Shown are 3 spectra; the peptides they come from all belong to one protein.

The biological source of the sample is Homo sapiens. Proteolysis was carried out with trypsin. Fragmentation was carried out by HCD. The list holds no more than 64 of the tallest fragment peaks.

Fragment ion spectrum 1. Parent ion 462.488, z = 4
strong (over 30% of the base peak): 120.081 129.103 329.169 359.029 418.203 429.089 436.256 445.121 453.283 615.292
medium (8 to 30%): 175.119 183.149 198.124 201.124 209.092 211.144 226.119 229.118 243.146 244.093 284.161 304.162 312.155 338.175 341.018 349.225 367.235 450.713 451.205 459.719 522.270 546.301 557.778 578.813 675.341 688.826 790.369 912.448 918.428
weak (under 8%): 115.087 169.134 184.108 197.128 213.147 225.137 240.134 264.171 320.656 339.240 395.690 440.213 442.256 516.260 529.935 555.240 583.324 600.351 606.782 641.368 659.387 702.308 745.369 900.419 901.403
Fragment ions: y1 +R (175.119), y2 +E (304.162), y3 +N (418.203), y4 +K (546.301), y5 +E (675.341), y5²⁺ (338.175), y6 +D (790.369), y6²⁺ (395.690), y7 +Q (918.428), y7²⁺ (459.719), y8²⁺ +I (516.260), b2 +NK (243.146), b4 +PL (453.283), b5 +F (600.351), y5-H2O²⁺ (329.169), y7-H2O (900.419), y7-NH3 (901.403), y7-H2O²⁺ (450.713), y7-NH3²⁺ (451.205), y9-H2O²⁺ (557.778), y10-H2O²⁺ (615.292), y11-H2O²⁺ (688.826), y12-H2O²⁺ (745.369), b2-H2O (225.137), b2-NH3 (226.119), b4-NH3 (436.256), b5-NH3 (583.324), internal PL-CO (183.149), internal PL (211.144), internal QD (244.093), internal KPL (339.240), F immonium (120.081)
Top hit: NKPLFDTIQDEKNER (firm, 99%)

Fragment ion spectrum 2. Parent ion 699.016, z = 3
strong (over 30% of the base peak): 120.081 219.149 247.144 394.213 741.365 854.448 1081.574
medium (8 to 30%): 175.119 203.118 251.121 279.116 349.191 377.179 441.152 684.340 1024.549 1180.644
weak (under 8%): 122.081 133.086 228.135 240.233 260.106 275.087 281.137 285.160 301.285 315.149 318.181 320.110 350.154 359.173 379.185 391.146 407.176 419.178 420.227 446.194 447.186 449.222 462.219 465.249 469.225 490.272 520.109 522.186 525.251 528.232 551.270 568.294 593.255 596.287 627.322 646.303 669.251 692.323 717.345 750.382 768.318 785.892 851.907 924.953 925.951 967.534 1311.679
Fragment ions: y1 +R (175.119), y3 +SD (377.179), y5 +HL (627.322), y6 +G (684.340), y7 +G (741.365), y8 +L (854.448), y9 +I (967.534), y10 +G (1024.549), y11 +G (1081.574), y12 +V (1180.644), y13 +M (1311.679), y15²⁺ +GM (750.382), y16²⁺ +A (785.892), y18²⁺ +FM (924.953), b2 +FV (247.144), b3 +F (394.213), b4 +M (525.251), b5 +A (596.287), a2 (219.149), a5 (568.294), internal GGI (228.135), internal FM-CO (251.121), internal MAG (260.106), internal FM (279.116), internal GMM (320.110), internal FMA (350.154), internal MAGM (391.146), internal FMAG (407.176), internal GMMV (419.178), internal VFMA (449.222), F immonium (120.081)
Top hit: FVFMAGMMVGGILGGHLSDR (firm, 99%)

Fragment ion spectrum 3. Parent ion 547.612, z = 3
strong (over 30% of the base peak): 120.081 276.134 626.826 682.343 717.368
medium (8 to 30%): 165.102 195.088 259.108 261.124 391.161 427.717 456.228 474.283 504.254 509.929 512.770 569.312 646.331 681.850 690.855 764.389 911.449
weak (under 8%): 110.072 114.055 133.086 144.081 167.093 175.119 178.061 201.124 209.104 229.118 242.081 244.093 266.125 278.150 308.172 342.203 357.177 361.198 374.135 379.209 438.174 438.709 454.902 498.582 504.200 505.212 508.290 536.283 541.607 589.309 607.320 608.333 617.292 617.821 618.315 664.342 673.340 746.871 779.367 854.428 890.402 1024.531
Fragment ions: y1 +R (175.119), y2 +W (361.198), y3 +L (474.283), y4 +D (589.309), y5 +G (646.331), y6 +A (717.368), y7 +H (854.428), y7²⁺ (427.717), y8 +G (911.449), y8²⁺ (456.228), y9 +L (1024.531), y9²⁺ (512.770), y10²⁺ +L (569.312), y11²⁺ +D (626.826), y12²⁺ +Q (690.855), y13²⁺ +F (764.389), y13³⁺ (509.929), b1 +(+42.01)-A (114.055), b2 +F (261.124), b5 +QDL (617.292), y9-NH3²⁺ (504.254), y11-H2O²⁺ (617.821), y11-NH3²⁺ (618.315), y12-H2O²⁺ (681.850), y12-NH3²⁺ (682.343), prec-H2O³⁺ (541.607), internal GH-CO (167.093), internal GH (195.088), internal DL-CO (201.124), internal HA (209.104), internal DL (229.118), internal QD (244.093), internal GHA (266.125), internal FQ (276.134), internal LGH (308.172), internal DLL (342.203), internal QDL (357.177), internal LGHA (379.209), internal FQD (391.161), H immonium (110.072), F immonium (120.081)
Top hit: (+42.01)-AFQDLLGHAGDLWR (firm, 99%)

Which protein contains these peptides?
Organic anion transporter 7 (SLC22A9, Q8IVM8).

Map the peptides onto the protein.
AFQDLLGHAGDLWR (2-15), FVFMAGMMVGGILGGHLSDR (150-169), NKPLFDTIQDEKNER (521-535).

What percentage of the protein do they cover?
Residues covered: 49; residues in the protein: 553; coverage: 9%.